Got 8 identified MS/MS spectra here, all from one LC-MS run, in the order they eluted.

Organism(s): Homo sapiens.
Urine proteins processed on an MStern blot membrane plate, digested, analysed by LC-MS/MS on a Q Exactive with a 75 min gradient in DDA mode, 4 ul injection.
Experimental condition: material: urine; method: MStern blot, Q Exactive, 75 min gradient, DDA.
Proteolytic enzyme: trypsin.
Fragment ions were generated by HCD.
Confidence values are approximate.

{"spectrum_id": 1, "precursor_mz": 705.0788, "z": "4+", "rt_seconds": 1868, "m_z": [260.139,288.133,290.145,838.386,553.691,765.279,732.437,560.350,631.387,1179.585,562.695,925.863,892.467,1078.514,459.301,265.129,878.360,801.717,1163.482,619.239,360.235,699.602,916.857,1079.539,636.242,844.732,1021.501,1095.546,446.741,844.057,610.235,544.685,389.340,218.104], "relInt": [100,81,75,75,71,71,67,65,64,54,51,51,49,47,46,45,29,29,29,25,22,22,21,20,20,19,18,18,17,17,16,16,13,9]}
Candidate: TWQDC[+57.0215]EYKDAAKAATGEC[+57.0215]TATVGKR, high, 90%
Interpreted peaks: y3 at 360.235; y4 at 459.301; y5 at 560.350; y6 at 631.387; y7 at 732.437; y8 at 892.467; y8 2+ at 446.741; y9 at 1021.501; y10 at 1078.514; y11 at 1179.585; y23 3+ at 844.057; b2 at 288.133; a2 at 260.139

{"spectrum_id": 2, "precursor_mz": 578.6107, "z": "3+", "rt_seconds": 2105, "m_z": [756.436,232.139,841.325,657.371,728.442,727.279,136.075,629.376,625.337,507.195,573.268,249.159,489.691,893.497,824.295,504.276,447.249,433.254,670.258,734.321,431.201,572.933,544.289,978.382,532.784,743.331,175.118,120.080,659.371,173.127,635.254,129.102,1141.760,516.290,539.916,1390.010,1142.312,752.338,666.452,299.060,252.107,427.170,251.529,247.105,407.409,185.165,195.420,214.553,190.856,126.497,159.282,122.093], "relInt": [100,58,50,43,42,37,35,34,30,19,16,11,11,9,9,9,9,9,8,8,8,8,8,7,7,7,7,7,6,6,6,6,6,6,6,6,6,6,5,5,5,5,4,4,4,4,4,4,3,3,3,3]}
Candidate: [-17.0265]-QYRLIVHNGYC[+57.0215]DGR, very high, 99%
Interpreted peaks: y1 at 175.118; y2 at 232.139; y4 at 507.195; y5 at 670.258; y6 at 727.279; y7 at 841.325; y8 at 978.382; y8 2+ at 489.691; b3 at 431.201; b4 at 544.289; b5 at 657.371; b6 at 756.436; b7 at 893.497; b7 2+ at 447.249; b8 2+ at 504.276; b9 2+ at 532.784; y7-NH3 at 824.295; b12-NH3 2+ at 743.331; a2 at 247.105; a4 at 516.290; a5 at 629.376; a6 at 728.442; prec-NH3 3+ at 572.933; HN internal at 252.107; YRL internal at 433.254; imm Y at 136.075; prec-NH3 3+ 13C at 573.268

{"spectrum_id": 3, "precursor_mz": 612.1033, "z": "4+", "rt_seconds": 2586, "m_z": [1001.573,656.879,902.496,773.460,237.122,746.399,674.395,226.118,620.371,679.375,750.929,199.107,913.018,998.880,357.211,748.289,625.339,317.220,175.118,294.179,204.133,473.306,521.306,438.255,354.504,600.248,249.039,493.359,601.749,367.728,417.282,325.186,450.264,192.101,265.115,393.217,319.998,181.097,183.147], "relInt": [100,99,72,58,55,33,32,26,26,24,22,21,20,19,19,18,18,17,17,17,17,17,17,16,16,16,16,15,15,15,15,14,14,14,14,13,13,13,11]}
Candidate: YTKKVPQVSTPTLVEVSRNLGK selected as M+1, high, 90%
Interpreted peaks: y2 at 204.133; y3 at 317.220; y6 at 674.395; y7 at 773.460; y8 at 902.496; y9 at 1001.573; y12 2+ at 656.879; y12 3+ at 438.255; y14 2+ at 750.929; y17 2+ at 913.018; b2 at 265.115; b3 at 393.217; b4 at 521.306; b5 at 620.371; a2 at 237.122; TP-H2O internal at 181.097; TP internal at 199.107; PQ internal at 226.118; VPQ internal at 325.186

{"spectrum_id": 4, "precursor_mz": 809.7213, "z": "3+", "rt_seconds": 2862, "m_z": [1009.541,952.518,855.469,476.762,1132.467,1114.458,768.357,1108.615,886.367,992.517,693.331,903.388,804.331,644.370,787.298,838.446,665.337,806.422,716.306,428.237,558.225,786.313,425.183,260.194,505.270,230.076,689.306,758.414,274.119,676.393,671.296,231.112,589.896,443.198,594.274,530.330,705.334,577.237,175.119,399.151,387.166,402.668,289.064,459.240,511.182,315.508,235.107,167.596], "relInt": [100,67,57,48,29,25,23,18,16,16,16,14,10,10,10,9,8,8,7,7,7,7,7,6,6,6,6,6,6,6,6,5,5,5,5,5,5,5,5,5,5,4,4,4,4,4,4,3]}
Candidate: QFQNGNDVNDWVGPPNNNGVIK selected as M+1, high, 90%
Interpreted peaks: y2 at 260.194; y5 at 530.330; y6 at 644.370; y7 at 758.414; y8 at 855.469; y8 2+ at 428.237; y9 at 952.518; y9 2+ at 476.762; y10 at 1009.541; y10 2+ at 505.270; y11 at 1108.615; b6 at 689.306; b7 at 804.331; b8 at 903.388; b10 at 1132.467; y8-NH3 at 838.446; y10-NH3 at 992.517; b3-NH3 at 387.166; b5-NH3 at 558.225; b6-H2O at 671.296; b7-H2O at 786.313; b7-NH3 at 787.298; b8-NH3 at 886.367; b10-H2O at 1114.458; ND internal at 230.076

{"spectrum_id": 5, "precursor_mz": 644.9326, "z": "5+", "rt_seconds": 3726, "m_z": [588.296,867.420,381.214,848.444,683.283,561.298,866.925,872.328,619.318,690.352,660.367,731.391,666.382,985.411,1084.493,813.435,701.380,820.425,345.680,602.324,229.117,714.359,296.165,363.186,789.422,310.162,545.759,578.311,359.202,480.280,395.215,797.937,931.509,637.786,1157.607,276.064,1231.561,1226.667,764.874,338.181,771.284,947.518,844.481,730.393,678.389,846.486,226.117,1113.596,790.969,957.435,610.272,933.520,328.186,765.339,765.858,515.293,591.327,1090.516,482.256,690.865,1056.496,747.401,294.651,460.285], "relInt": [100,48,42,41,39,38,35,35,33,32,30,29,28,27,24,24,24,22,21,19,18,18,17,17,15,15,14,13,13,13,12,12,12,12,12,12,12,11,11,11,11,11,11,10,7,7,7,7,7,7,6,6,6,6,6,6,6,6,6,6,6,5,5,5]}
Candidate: [-17.0265]-QLKEHAVEGDC[+57.0215]DFQLLKLDGKFSVVYAK, high, 90%
Interpreted peaks: y3 at 381.214; y4 at 480.280; y6 at 666.382; y7 at 813.435; y10 at 1113.596; y11 at 1226.667; y14 2+ at 790.969; b4 at 482.256; b5 at 619.318; b5 2+ at 310.162; b6 at 690.352; b6 2+ at 345.680; b7 at 789.422; b7 2+ at 395.215; b10 at 1090.516; b10 2+ at 545.759; b12 2+ at 683.283; y15-NH3 2+ at 846.486

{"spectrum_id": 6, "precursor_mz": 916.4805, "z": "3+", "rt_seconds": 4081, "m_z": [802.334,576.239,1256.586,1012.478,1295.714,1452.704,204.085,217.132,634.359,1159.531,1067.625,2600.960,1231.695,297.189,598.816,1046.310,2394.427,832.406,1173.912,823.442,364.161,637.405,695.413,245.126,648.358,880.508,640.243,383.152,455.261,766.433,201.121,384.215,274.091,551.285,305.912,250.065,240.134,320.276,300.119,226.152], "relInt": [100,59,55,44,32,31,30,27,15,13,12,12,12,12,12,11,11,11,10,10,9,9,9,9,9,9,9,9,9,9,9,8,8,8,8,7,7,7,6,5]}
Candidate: SSKAVVHGILM[+15.9949]GVPVPFPIPEPDGC[+57.0215]K, high, 90%
Interpreted peaks: y3 at 364.161; y5 at 576.239; y7 at 802.334; y9 at 1012.478; y10 at 1159.531; y11 at 1256.586; y13 at 1452.704; b12 2+ at 598.816; b13 at 1295.714; b13 2+ at 648.358; b5-H2O at 455.261; PF-CO internal at 217.132; PF internal at 245.126

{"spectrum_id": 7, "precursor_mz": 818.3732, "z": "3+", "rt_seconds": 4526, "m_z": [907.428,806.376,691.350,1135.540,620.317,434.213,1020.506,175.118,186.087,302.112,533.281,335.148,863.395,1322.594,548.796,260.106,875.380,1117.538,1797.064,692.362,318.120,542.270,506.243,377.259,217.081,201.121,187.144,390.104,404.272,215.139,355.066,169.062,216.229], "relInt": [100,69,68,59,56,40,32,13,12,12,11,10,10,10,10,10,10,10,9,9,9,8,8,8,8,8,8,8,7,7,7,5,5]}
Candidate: GQWGTVC[+57.0215]DNLWDLTDASVVC[+57.0215]R selected as M+1, high, 90%
Interpreted peaks: y1 at 175.118; y2 at 335.148; y3 at 434.213; y4 at 533.281; y5 at 620.317; y6 at 691.350; y7 at 806.376; y8 at 907.428; y9 at 1020.506; y10 at 1135.540; b2 at 186.087; y2-NH3 at 318.120; y10-H2O at 1117.538; b2-NH3 at 169.062; LT-CO internal at 187.144; TV internal at 201.121; LT internal at 215.139; TD internal at 217.081; VC[+57.0215] internal at 260.106; WD internal at 302.112; C[+57.0215]DN internal at 390.104

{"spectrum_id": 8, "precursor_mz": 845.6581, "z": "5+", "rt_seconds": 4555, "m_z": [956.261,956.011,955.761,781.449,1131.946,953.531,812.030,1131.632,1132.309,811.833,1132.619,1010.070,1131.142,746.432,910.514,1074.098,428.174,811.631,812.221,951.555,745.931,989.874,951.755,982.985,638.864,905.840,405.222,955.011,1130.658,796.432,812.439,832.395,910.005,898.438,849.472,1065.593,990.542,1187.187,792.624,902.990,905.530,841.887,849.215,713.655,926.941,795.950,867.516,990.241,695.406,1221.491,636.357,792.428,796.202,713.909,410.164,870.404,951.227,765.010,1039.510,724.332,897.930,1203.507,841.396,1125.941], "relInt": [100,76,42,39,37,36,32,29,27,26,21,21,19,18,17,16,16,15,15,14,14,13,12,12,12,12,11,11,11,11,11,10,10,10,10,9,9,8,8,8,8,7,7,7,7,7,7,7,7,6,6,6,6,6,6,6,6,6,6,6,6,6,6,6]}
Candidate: AVPHPDSQPDTIDHDLLLLQLSEKATLGPAVRPLPWQR, high, 90%
Interpreted peaks: y6 at 796.432; y11 2+ at 638.864; y12 2+ at 695.406; y13 2+ at 745.931; y14 2+ at 781.449; y16 2+ at 910.005; y17 2+ at 953.531; y18 2+ at 1010.070; y19 2+ at 1074.098; y20 2+ at 1130.658; y21 2+ at 1187.187; y24 3+ at 905.530; y25 3+ at 951.227; y30 3+ at 1131.632; y36 5+ at 811.631; b4 at 405.222; b8 at 832.395; b18 2+ at 982.985; y19-NH3 2+ at 1065.593; PDSQ internal at 428.174; y13 2+ 13C at 746.432; y36 5+ 13C at 811.833; y36 5+ 13C2 at 812.030; y16 2+ 13C at 910.514; y25 3+ 13C at 951.555